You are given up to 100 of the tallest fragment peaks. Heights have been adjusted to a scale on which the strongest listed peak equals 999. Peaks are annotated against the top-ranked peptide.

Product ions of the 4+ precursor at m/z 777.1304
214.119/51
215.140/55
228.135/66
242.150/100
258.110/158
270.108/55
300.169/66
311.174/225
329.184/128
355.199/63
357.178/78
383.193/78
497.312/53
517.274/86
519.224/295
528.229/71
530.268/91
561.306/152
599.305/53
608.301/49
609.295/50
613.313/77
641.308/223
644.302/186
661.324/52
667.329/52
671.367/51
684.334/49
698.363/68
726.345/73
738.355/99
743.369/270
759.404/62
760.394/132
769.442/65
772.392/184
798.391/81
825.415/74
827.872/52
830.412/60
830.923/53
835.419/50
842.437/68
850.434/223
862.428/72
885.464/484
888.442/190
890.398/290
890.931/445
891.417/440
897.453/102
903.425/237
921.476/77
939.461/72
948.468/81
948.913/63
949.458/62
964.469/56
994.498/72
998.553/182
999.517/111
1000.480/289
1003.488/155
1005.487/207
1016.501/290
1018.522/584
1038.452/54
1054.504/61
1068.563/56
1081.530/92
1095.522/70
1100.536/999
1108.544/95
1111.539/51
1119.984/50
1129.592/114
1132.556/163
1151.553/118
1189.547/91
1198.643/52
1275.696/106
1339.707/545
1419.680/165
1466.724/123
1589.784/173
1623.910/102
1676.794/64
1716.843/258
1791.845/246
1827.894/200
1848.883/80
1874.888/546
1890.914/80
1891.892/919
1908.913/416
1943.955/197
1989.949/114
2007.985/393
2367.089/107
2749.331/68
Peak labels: 519.22 = y4; 890.40 = y7; 1003.49 = y8; 1100.54 = y9; 528.23 = b5; 641.31 = b6; 738.36 = b7; 1419.68 = b13; 1589.78 = b15; 1676.79 = b16; 1791.85 = b17; 1108.54 = b21++; 835.42 = y15-NH3++; 830.41 = b16-NH3++; 1874.89 = b18-H2O; 994.50 = b19-H2O++; 613.31 = a6
Possible peptides:
1. FGGEHIPNSPFHVVASDTIPIIEEPC(cam)DK - 0.90
Elemental formula: C139H209N35O44S
Calculated mass: 3104.4913 Da
Precursor error: +0.4 ppm
Intensity explained: 23%
Bond coverage: 11 of 27
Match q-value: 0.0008
Measured neutral mass: 3104.492 Da

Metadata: This sample is of Danio rerio origin. Sample conditions: material: regenerating mandible tissue. Enzymatic digestion was performed using trypsin. Acquisition was done on Q Exactive HF. The software merged each recognised isotope cluster into one peak at charge 1.